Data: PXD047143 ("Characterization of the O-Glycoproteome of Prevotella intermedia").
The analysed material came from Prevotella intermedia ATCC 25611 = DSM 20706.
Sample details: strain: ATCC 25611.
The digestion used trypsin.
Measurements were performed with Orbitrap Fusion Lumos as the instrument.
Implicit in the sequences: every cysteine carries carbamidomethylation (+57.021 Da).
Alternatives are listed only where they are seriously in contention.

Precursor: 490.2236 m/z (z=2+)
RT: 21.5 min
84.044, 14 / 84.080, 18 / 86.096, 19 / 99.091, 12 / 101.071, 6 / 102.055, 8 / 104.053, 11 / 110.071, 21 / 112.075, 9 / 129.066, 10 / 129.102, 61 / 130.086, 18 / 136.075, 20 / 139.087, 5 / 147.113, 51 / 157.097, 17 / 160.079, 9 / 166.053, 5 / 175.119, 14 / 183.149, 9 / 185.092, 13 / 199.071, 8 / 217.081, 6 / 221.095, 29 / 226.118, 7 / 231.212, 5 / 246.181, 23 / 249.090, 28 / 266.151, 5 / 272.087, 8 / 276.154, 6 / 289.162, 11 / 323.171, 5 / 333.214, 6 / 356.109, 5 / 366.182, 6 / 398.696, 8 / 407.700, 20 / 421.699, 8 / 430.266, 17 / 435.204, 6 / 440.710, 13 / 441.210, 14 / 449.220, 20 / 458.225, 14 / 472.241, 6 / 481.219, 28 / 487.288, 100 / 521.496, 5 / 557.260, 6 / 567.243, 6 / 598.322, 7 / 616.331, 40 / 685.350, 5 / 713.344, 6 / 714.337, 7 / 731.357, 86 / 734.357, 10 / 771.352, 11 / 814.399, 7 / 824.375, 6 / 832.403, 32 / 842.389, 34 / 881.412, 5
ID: M(ox)TDEGPSVK 0.99
PTMs: oxidation on M1
Molecular formula: C39H66N10O17S
Intensity explained: 64%
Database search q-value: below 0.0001
Residues the ladder does not order: none
Peak identities:
  487.29 y5
  731.36 y7
  129.10 y1-H2O
  147.11 y1
  616.33 y6
  832.40 y8
  221.10 a2
  249.09 b2
  481.22 p-H2O++
  246.18 y2
  407.70 y8-H2O++
  84.08 imm. K-NH3
  130.09 y1-NH3
  430.27 y4
  84.04 imm. E-H2O
  458.23 p-CH4SO++
  185.09 b2-CH4SO
  104.05 imm. M
  102.06 imm. E
  199.07 int TD-H2O
  814.40 y8-H2O
  598.32 y6-H2O
  714.34 y7-NH3
  217.08 int TD
  366.18 y7++
  333.21 y3
  713.34 y7-H2O